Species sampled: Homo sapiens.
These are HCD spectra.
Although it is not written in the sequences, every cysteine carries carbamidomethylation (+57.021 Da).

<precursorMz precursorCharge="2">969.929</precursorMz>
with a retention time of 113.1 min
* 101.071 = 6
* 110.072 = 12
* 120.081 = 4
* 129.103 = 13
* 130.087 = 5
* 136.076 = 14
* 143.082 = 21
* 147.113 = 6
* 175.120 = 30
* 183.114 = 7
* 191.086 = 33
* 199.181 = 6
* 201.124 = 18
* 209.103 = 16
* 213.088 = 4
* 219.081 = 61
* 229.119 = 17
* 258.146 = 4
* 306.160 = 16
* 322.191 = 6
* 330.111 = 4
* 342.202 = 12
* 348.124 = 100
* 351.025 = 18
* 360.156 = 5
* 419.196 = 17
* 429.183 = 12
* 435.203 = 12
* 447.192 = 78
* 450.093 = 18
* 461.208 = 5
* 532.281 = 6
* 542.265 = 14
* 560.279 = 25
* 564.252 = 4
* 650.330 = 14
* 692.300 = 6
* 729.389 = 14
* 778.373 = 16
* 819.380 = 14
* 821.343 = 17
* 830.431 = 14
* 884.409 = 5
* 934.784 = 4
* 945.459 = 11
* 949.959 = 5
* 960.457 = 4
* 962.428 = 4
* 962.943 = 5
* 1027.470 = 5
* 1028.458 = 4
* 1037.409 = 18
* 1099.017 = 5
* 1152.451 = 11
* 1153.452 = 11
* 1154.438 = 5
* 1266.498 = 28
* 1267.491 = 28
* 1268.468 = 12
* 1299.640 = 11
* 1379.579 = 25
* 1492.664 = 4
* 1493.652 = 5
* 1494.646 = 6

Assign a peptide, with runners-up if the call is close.
SMEVILNDSEEQEEMR [99%]

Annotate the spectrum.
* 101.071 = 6 [imm Q]
* 110.072 = 12 [?]
* 120.081 = 4 [?]
* 129.103 = 13 [?]
* 130.087 = 5 [?]
* 136.076 = 14 [?]
* 143.082 = 21 [?]
* 147.113 = 6 [?]
* 175.120 = 30 [y1]
* 183.114 = 7 [?]
* 191.086 = 33 [a2]
* 199.181 = 6 [?]
* 201.124 = 18 [int. EV-CO]
* 209.103 = 16 [?]
* 213.088 = 4 [?]
* 219.081 = 61 [b2]
* 229.119 = 17 [int. EV]
* 258.146 = 4 [?]
* 306.160 = 16 [y2]
* 322.191 = 6 [?]
* 330.111 = 4 [b3-H2O]
* 342.202 = 12 [int. EVI]
* 348.124 = 100 [b3]
* 351.025 = 18 [?]
* 360.156 = 5 [?]
* 419.196 = 17 [a4]
* 429.183 = 12 [b4-H2O]
* 435.203 = 12 [y3]
* 447.192 = 78 [b4]
* 450.093 = 18 [?]
* 461.208 = 5 [?]
* 532.281 = 6 [a5]
* 542.265 = 14 [b5-H2O]
* 560.279 = 25 [b5]
* 564.252 = 4 [y4]
* 650.330 = 14 [?]
* 692.300 = 6 [y5]
* 729.389 = 14 [?]
* 778.373 = 16 [?]
* 819.380 = 14 [?]
* 821.343 = 17 [y6]
* 830.431 = 14 [?]
* 884.409 = 5 [?]
* 934.784 = 4 [?]
* 945.459 = 11 [?]
* 949.959 = 5 [?]
* 960.457 = 4 [?]
* 962.428 = 4 [?]
* 962.943 = 5 [?]
* 1027.470 = 5 [?]
* 1028.458 = 4 [?]
* 1037.409 = 18 [?]
* 1099.017 = 5 [?]
* 1152.451 = 11 [y9]
* 1153.452 = 11 [y9 iso1]
* 1154.438 = 5 [?]
* 1266.498 = 28 [y10]
* 1267.491 = 28 [y10 iso1]
* 1268.468 = 12 [?]
* 1299.640 = 11 [?]
* 1379.579 = 25 [y11]
* 1492.664 = 4 [y12]
* 1493.652 = 5 [?]
* 1494.646 = 6 [?]

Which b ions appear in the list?
b2, b3, b4 and b5.